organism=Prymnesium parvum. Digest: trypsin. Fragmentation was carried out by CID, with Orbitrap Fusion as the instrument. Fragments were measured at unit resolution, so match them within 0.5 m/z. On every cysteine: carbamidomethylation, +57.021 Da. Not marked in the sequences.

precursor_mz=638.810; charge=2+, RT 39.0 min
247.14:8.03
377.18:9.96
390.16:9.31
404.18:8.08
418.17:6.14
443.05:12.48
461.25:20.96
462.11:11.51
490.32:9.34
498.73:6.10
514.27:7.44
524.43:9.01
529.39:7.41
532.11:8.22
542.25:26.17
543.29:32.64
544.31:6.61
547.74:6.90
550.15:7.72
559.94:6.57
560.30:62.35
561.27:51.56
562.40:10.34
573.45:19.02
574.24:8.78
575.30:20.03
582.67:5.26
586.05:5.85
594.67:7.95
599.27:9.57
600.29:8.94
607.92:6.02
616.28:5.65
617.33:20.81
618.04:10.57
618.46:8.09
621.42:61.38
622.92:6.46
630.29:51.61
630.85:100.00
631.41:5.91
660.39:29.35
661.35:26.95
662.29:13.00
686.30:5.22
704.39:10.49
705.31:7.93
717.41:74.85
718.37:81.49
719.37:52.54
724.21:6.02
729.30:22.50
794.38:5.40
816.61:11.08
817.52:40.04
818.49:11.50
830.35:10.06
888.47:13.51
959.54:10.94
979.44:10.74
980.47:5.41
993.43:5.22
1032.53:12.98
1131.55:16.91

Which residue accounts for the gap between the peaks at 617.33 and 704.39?
gap=87.06; residue=serine (S); residue mass=87.03

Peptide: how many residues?
13 residues in total.

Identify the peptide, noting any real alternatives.
- GTCAAVGSPSELK [0.99]

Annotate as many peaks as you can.
390.16  b4
461.25  b5
542.25  b6-H2O
559.94  y11 2+
560.30  b6
573.45  y5
599.27  b7-H2O
617.33  b7
630.29  precursor-H2O 2+
660.39  y6
686.30  b8-H2O
704.39  b8
717.41  y7
816.61  y8
888.47  b10